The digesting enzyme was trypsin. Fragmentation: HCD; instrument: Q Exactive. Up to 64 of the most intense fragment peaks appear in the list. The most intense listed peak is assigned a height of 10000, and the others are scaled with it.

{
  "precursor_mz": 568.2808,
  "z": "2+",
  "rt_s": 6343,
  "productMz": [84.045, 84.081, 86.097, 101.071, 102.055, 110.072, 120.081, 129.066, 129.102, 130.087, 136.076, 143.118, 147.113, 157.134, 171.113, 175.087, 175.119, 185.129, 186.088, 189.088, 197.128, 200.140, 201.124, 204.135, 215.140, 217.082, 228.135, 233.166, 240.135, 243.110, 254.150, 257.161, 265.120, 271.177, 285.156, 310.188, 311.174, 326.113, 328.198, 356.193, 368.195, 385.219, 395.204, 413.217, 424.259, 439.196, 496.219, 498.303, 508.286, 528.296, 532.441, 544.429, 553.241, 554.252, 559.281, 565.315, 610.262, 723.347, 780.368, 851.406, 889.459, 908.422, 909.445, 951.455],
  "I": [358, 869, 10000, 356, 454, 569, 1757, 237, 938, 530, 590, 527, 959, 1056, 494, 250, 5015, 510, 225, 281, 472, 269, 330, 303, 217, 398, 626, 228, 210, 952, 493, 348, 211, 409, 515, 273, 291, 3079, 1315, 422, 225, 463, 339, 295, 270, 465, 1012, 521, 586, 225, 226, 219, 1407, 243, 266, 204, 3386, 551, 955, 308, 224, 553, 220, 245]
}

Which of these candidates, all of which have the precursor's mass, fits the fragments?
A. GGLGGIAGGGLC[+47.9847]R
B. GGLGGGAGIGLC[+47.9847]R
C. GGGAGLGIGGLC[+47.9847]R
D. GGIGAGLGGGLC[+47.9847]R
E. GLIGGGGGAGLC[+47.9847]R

D; GGIGAGLGGGLC[+47.9847]R. Matches among the b and y ions: 10 for A, 8 for B, 8 for C, 14 for D and 5 for E.

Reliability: 90%
Fragment annotation: y1 175.12, y2 326.11, y3 439.20, y4 496.22, y5 553.24, y6 610.26, y7 723.35, y8 780.37, y9 851.41, y10 908.42, b3 228.14, b4 285.16, b5 356.19, b6 413.22, b6-H2O 395.20, b7-H2O 508.29, b8-H2O 565.32, a3 200.14, a4 257.16, a5 328.20, a6 385.22, precursor-H2O++ 559.28, internal GA-CO 101.07, internal GA 129.07, internal GI-CO 143.12, internal GI 171.11, internal GAG 186.09, immonium L/I 86.10